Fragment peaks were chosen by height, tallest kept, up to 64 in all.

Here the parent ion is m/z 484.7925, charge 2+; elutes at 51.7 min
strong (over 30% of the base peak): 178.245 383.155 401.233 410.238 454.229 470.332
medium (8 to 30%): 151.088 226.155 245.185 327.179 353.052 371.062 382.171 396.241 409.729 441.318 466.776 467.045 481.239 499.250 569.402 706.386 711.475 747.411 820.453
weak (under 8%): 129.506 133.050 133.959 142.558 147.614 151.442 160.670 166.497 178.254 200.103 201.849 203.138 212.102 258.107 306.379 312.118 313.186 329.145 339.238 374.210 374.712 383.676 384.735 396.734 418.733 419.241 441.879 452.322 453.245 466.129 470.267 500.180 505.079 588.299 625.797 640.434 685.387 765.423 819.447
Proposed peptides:
* QEAAVPKIL - 0.99
Modifications: none; Chemical formula: C44H77N11O13; Theoretical neutral mass: 967.5702 Da; Share of listed intensity explained: 51%; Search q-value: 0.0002; From protein: Hemogen (HEMGN, Q9BXL5); Residues: 234-242
Peak identities: 226.155 int(PK); 245.185 y2; 258.107 b2; 312.118 b3-NH3; 329.145 b3; 339.238 int(PKI); 382.171 b4-H2O; 383.155 b4-NH3; 410.238 b8-H2O^2; 419.241 b8^2; 452.322 y4-H2O; 470.332 y4; 481.239 b5-H2O; 499.250 b5; 569.402 y5; 640.434 y6; 706.386 b7-H2O; 711.475 y7; 820.453 b8-NH3

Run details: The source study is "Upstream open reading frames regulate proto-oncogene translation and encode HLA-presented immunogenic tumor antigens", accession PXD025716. Source organism: Homo sapiens. Immunopeptidome study searching for HLA class I ligands derived from upstream open reading frames (uORFs) in malignant and benign tissues to find tumor-associated antigens. This deposit holds only benign CD34-enriched hematopoietic progenitor cells from five donors, each measured in 3 to 5 technical replicate injections. The sample: material: CD34-enriched hematopoietic progenitor cells from mobilized blood; clinical group: benign (no hematological malignancy); extract: HLA class I peptides (W6/32 immunoaffinity); method: nano-LC-MS/MS, Orbitrap Fusion Lumos, CID, positive. Proteolytic digestion was not part of the sample preparation. The fragments were produced by CID.